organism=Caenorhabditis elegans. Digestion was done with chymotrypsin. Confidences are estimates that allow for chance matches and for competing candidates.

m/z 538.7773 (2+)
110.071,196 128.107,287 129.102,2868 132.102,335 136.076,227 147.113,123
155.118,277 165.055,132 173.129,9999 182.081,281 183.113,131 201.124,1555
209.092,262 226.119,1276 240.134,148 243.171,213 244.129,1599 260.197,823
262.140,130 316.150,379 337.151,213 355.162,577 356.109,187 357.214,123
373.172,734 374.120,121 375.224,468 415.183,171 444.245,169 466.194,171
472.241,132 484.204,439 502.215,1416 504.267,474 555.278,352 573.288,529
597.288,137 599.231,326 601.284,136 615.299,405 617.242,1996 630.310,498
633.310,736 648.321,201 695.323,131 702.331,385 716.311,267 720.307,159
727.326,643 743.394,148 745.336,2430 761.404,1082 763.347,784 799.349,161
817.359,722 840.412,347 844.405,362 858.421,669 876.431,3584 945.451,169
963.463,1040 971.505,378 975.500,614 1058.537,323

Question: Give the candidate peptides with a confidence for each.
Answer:
1. TVDKEEDKL	99%

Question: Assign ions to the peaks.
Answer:
  132.102 y1
  260.197 y2
  375.224 y3
  504.267 y4
  633.310 y5
  761.404 y6
  876.431 y7
  975.500 y8
  201.124 b2
  316.150 b3
  444.245 b4
  573.288 b5
  702.331 b6
  817.359 b7
  945.451 b8
  243.171 y2-17
  357.214 y3-18
  615.299 y5-18
  743.394 y6-18
  858.421 y7-18
  183.113 b2-18
  555.278 b5-18
  799.349 b7-18
  173.129 a2
  244.129 int DK
  355.162 int DKE-18
  356.109 int EED-18
  373.172 int DKE
  374.120 int EED
  472.241 int VDKE
  502.215 int DKEE

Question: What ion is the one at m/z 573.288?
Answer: That peak, m/z 573.288, is b5: the first 5 residues (TVDKE), charge 1+.

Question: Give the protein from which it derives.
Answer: Short/branched chain specific acyl-CoA dehydrogenase, mitochondrial (acdh-1, H2KZG6), residues 236 to 244.

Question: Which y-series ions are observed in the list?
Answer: y1, y2, y3, y4, y5, y6, y7 and y8.